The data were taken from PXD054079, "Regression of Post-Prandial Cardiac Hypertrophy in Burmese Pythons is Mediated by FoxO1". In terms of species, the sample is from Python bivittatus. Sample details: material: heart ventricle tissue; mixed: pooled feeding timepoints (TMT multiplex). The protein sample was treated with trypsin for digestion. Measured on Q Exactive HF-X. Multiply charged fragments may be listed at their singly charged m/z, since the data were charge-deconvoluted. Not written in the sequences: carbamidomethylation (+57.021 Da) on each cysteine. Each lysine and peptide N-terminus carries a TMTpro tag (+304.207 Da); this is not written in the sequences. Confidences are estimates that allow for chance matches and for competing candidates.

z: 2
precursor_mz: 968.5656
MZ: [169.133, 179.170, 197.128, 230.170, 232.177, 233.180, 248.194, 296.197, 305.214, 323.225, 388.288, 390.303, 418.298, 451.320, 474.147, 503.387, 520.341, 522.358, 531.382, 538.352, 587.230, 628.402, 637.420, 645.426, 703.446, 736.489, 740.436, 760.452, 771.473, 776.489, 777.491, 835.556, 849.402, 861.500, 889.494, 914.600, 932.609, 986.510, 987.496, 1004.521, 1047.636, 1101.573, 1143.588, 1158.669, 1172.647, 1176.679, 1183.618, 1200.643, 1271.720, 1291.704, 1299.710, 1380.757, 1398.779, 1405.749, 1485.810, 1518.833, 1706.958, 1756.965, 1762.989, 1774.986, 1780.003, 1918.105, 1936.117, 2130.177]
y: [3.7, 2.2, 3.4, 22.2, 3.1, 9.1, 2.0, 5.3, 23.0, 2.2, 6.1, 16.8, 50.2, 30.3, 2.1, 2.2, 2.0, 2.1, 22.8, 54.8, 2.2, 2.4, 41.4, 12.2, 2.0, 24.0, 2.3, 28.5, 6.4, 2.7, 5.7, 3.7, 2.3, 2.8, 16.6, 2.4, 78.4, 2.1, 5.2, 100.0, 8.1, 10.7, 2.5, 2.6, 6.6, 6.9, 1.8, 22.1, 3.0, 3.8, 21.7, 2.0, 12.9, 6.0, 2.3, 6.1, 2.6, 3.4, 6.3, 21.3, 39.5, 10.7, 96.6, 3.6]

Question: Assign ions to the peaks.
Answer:
169.13  int(PV-CO)
197.13  int(PV)
296.20  int(PVV)
305.21  tag ion
390.30  a1+
418.30  b1+
451.32  y1+
474.15  int(NDED)
503.39  a2+
520.34  y2-H2O+
531.38  b2+
538.35  y2+
628.40  b3-NH3+
637.42  y3+
645.43  b3+
736.49  y4+
760.45  b4+
835.56  y5+
861.50  a5+
889.49  b5+
914.60  y6-H2O+
932.61  y6+
986.51  b6-H2O+
987.50  b6-NH3+
1004.52  b6+
1047.64  y7+
1101.57  b7+
1158.67  y8-H2O+
1172.65  a8+
1176.68  y8+
1183.62  b8-NH3+
1200.64  b8+
1271.72  a9+
1291.70  y9+
1299.71  b9+
1380.76  b10-H2O+
1398.78  b10+
1405.75  y10+
1485.81  b11+
1518.83  y11+
1936.12  parent+

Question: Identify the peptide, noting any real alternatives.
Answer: LLNDEDPVVVSK
Estimated probability: 0.99

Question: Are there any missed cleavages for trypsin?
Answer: Missed sites: 0.